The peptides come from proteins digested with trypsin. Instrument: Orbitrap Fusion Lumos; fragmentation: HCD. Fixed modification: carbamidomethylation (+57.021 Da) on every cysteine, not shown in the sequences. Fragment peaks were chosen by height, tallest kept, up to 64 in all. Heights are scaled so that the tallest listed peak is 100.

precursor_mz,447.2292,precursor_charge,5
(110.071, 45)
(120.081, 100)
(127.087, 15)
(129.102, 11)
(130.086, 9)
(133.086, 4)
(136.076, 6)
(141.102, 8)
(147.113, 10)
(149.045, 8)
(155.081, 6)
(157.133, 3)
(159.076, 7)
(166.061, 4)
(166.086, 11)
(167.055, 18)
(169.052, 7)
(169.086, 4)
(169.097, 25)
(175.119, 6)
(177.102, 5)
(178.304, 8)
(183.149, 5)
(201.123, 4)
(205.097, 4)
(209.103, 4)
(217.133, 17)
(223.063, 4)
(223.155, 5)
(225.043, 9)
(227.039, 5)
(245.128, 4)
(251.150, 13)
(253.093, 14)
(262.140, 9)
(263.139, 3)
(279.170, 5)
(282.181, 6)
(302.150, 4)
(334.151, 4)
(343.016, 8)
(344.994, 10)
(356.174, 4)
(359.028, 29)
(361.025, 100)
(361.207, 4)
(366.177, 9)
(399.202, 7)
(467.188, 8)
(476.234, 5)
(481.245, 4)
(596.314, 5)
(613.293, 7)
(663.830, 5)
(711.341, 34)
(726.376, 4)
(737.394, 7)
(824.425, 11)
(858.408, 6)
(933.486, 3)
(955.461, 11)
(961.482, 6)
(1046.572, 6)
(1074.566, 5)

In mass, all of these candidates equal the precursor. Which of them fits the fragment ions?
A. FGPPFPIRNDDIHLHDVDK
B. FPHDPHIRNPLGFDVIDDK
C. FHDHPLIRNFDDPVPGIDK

A
The number of matched b and y ions is 9 for A, 3 for B and 3 for C.

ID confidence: high
Identified fragments: Imm-F = 120.08; Imm-H = 110.07; int PIRNDD = 711.34; y1-H2O = 129.10; y1 = 147.11; y2 = 262.14; y1-NH3 = 130.09; int DIH = 366.18; int HDVD = 467.19; b4 = 399.20; y5 = 613.29; int PIRND = 596.31; a2 = 177.10; y4 = 476.23; y6 = 726.38; b3 = 302.15; y3 = 361.21; b2 = 205.10